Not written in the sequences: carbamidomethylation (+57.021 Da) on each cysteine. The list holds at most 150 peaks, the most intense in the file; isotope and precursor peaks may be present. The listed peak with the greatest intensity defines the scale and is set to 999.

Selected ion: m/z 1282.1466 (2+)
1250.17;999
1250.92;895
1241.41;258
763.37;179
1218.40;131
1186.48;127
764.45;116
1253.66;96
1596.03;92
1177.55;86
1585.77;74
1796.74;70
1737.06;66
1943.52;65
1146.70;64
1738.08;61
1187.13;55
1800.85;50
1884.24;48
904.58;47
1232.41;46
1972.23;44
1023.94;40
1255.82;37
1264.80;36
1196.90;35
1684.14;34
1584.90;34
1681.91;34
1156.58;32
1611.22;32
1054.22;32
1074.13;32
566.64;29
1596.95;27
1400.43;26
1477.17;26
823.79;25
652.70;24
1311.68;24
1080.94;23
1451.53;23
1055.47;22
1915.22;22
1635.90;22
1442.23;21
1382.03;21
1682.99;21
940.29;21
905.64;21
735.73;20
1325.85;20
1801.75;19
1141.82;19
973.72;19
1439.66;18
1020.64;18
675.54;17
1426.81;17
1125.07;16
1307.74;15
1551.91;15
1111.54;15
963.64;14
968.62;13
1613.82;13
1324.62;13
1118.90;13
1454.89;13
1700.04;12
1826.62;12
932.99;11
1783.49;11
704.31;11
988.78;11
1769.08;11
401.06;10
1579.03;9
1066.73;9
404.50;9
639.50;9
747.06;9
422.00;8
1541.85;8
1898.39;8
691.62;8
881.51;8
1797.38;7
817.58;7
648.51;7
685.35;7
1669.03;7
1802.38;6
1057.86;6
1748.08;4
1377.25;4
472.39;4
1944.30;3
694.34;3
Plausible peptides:
- AVTGYRDPYTEQTISLFQAM[Oxidation]KK [90%]
Mods: oxidation on M20 | Formula: C114H179N29O36S | Calculated mass: 2562.2788 Da | Mass error: -0.1 ppm | Share of listed intensity explained: 11% | Bonds covered: 4 of 21 | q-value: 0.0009 | Protein match: Plectin (PLEC, Q15149) | Residues: 3904-3925 | Taxon: Homo sapiens | Observed mass: 2562.279 Da | Stretches of unproven order: A1-T3, G4-D7, P8-E11, Q12-I14, S15-K22
Identified fragments:
mz,ion
1800.85,y15
1146.70,y19^2
763.37,b7
1253.66,b11
1596.03,b14
1596.95,b14 M+1
1801.75,y15 M+1

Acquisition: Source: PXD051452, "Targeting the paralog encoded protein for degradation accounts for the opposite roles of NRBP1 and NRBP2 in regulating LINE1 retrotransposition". The sample derives from Homo sapiens. Conditions of this sample: strain: MCF-7; material: cells; extract: immunoprecipitate, in-gel trypsin digest. Proteins were digested with trypsin. Fragment masses are of low resolution, good to about 0.5 m/z.